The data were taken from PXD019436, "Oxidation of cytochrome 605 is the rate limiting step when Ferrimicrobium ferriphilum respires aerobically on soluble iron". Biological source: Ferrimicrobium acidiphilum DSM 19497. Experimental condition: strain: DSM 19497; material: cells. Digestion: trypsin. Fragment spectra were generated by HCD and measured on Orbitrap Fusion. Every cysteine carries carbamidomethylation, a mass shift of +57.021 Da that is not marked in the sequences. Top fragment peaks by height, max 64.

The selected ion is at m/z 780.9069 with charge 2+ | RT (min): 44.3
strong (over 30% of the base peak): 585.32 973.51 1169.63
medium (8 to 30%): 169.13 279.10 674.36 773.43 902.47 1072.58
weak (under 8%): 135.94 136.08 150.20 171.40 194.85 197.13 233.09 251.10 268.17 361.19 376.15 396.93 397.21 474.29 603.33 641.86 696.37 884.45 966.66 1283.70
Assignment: YDIPVAEVAELWR
Estimated confidence: 0.99
Modified residues: none | Formula: C73H109N17O21 | Precursor error: +0.5 ppm | Share of listed intensity explained: 93% | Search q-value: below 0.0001 | Protein match: 6-phosphogluconate dehydrogenase, NADP(+)-dependent, decarboxylating (gndA, A0A0D8FRN7) | Residues: 235-247 | Stretches of unproven order: Y1-D2, L11-R13
Assigned peaks: 474.29 is y3 | 603.33 is y4 | 674.36 is y5 | 773.43 is y6 | 902.47 is y7 | 973.51 is y8 | 1072.58 is y9 | 1169.63 is y10 | 585.32 is y10^2+ | 641.86 is y11^2+ | 279.10 is b2 | 251.10 is a2 | 169.13 is internal PV-CO | 197.13 is internal PV | 268.17 is internal PVA | 397.21 is internal PVAE | 136.08 is imm(Y)